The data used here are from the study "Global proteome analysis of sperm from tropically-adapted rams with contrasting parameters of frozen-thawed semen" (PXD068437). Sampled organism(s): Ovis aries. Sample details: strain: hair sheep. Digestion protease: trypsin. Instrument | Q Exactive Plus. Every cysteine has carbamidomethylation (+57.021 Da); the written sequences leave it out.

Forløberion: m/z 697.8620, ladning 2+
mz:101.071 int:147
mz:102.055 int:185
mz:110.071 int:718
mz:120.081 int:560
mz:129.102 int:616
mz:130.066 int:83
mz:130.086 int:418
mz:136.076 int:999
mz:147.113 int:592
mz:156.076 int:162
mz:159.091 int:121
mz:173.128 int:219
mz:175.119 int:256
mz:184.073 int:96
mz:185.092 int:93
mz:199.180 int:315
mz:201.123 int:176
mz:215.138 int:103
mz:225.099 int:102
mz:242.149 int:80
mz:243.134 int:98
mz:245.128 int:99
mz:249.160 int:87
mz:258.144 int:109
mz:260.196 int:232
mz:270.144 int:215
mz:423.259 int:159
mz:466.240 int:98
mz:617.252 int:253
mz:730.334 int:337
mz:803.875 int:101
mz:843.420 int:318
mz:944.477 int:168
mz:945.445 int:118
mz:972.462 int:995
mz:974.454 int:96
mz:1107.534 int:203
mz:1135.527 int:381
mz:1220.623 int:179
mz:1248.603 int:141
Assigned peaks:
- y1, 147.113
- y2, 260.196
- y3, 423.259
- b5, 617.252
- b6, 730.334
- b7, 843.420
- b8, 972.462
- b9, 1135.527
- b10, 1248.603
- y1-H2O, 129.102
- y1-NH3, 130.086
- a9, 1107.534
- internal IE-CO, 215.138
- internal IE, 243.134
- Imm-E, 102.055
- Imm-Y, 136.076
Candidate: SEREDLIEYLK (confidence 99%)
Formula: C61H99N15O22
Monoisotopic mass: 1393.7089 Da
Matched intensity: 58%
Cleavages seen: 6 of 10
Observed mass: 1393.709 Da